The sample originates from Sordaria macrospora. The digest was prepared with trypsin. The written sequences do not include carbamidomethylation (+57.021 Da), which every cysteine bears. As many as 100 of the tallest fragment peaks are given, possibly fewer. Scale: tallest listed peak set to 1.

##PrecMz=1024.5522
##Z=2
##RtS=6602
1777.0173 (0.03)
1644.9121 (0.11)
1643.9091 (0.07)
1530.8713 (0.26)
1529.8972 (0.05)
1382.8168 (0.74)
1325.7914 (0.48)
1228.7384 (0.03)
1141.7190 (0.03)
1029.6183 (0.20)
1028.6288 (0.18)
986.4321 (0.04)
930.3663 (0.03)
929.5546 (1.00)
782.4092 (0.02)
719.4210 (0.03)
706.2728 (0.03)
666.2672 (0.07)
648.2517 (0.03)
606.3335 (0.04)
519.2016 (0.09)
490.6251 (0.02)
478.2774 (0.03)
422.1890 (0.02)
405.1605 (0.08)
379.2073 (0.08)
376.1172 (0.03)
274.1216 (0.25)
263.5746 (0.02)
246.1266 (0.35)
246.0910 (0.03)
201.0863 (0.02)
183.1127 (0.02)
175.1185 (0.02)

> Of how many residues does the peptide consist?
Residues: 18.

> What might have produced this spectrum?
CIMNFGPSLVPLLQVGFR
Probability: 90%

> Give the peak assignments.
175.12 y1, 246.09 internal MN, 246.13 a2, 274.12 b2, 379.21 y3, 405.16 b3, 478.28 y4, 519.20 b4, 606.33 y5, 648.25 b5-H2O, 666.27 b5, 706.27 b6-NH3, 719.42 y6, 929.55 y8, 1028.63 y9, 1141.72 y10, 1228.74 y11, 1325.79 y12, 1382.82 y13, 1529.90 y14, 1643.91 y15, 1644.91 y15 M+1

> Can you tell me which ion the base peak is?
The m/z 929.5546 peak is y8, meaning the last 8 residues (PLLQVGFR), charge 1+.

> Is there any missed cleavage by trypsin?
No site was missed.

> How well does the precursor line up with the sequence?
Theory gives m/z 1024.5446; the error is then +7.4 ppm.